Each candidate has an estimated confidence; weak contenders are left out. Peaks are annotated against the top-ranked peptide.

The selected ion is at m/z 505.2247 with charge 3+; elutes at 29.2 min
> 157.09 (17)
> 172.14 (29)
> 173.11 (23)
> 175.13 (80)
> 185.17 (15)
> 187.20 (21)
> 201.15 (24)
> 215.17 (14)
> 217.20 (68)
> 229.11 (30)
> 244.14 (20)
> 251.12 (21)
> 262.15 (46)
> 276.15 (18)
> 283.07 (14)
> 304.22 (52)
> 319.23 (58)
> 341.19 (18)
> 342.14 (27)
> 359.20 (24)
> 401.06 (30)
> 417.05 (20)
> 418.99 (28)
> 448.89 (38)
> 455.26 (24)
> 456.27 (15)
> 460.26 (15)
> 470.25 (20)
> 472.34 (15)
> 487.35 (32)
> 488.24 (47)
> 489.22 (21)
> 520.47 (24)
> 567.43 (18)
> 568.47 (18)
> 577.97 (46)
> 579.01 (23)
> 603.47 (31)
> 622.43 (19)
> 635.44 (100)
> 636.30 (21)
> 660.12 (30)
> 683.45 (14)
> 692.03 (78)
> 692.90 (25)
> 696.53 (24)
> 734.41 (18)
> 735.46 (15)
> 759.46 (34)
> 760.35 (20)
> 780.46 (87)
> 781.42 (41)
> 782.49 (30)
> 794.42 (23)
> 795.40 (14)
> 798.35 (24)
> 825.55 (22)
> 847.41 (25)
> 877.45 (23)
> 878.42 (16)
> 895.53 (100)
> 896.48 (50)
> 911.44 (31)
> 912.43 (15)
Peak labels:
y10++	635.44
y11++	692.03
a2	217.20
y9++	577.97
y7	911.44
b5	603.47
b3-H2O or y5++	342.14
y8++	520.47
y6	798.35
y2	276.15
y7 iso1	912.43
Candidates:
1) MLDDKLDM[Oxidation]MEEK 55%
2) MLDDKLDMM[Oxidation]EEK 40%

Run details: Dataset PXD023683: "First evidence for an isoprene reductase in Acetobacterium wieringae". Sample details: organism: enrichment culture (Acetobacterium wieringae and Comamonas sp.); material: cells; medium: H2/bicarbonate minimal medium; treatment: isoprene; time: 10 days. The digestion used trypsin. Acquisition details: instrument Orbitrap Fusion Lumos, fragmentation HCD. Fragment masses are of low resolution, good to about 0.5 m/z.